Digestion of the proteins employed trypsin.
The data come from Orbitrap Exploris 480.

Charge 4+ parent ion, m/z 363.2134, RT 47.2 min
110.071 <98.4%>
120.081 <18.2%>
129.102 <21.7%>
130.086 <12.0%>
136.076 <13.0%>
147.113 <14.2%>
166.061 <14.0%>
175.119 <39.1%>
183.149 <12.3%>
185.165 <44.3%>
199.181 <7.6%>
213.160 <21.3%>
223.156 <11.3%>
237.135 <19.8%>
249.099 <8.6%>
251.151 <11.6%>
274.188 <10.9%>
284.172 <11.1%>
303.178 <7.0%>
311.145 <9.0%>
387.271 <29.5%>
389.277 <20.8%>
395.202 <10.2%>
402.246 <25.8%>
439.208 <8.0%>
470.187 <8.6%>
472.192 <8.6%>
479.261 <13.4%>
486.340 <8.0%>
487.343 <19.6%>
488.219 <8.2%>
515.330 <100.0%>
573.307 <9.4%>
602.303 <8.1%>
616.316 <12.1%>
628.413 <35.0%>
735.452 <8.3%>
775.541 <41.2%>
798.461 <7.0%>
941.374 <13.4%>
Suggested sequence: VHILDHPLIQHK
Estimated probability: 90%
PTMs: none | Formula: C67H108N20O16 | Calculated mass: 1448.8252 Da | Precursor error: -0.5 ppm | Bond coverage: 4 of 11 | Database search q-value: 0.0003 | Precursor neutral mass: 1448.824 Da | Order not shown by the fragments: V1-H2, I3-H6, P7-Q10
Fragment matches: 110.071 immonium H | 129.102 y1-H2O | 130.086 y1-NH3 | 147.113 y1 | 237.135 b2 | 284.172 y2 | 395.202 y3-NH3 | 479.261 internal HILD | 735.452 y6